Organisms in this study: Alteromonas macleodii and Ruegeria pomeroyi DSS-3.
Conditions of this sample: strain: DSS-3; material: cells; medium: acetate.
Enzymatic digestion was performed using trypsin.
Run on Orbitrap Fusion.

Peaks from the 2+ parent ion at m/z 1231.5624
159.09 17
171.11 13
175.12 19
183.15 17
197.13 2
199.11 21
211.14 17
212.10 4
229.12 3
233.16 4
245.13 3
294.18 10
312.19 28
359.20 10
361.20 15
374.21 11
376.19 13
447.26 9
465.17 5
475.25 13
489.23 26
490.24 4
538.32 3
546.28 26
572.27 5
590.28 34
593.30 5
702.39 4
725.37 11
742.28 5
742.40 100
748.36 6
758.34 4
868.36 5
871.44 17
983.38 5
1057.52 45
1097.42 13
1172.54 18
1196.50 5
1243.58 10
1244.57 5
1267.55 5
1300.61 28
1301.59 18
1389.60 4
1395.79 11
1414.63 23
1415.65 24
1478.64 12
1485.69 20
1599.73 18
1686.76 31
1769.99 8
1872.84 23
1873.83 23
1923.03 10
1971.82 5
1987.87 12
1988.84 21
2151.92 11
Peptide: TPIYDWSNANGADWEPVGQWR
Confidence: near certain
Elemental formula: C112H152N30O34
Calculated mass: 2461.1087 Da
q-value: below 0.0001
Protein: Sarcosine oxidase, alpha subunit family (SPO2345, Q5LQY7)
Residues whose order the peaks leave open: T1-P2, A9-N10, P16-V17, G18-Q19
Interpreted peaks:
- W immonium, 159.09
- a(2), 171.11
- y(1), 175.12
- internal PI-CO, 183.15
- internal PV, 197.13
- b(2), 199.11
- internal PI, 211.14
- b(3)-H2O, 294.18
- b(3), 312.19
- y(2), 361.20
- internal PIY, 374.21
- a(4), 447.26
- internal YDW, 465.17
- b(4), 475.25
- internal PIYD, 489.23
- y(4), 546.28
- b(5)-H2O, 572.27
- b(5), 590.28
- y(6)-NH3, 725.37
- y(6), 742.40
- b(6)-H2O, 758.34
- y(7), 871.44
- y(8), 1057.52
- y(9), 1172.54
- y(10), 1243.58
- y(11), 1300.61
- y(13), 1485.69
- y(14), 1599.73
- y(15), 1686.76
- y(16), 1872.84
- y(17), 1987.87
Probably mixed in: FIDLPPGEEAC[Carbamidomethyl]FNDASWGPNPNAVNDC[Carbamidomethyl]DFSPSR (3+), giving y(3) 359.20, b(3) 376.19, y(7) 868.36, y(9) 1097.42, y(10) 1196.50, y(13) 1478.64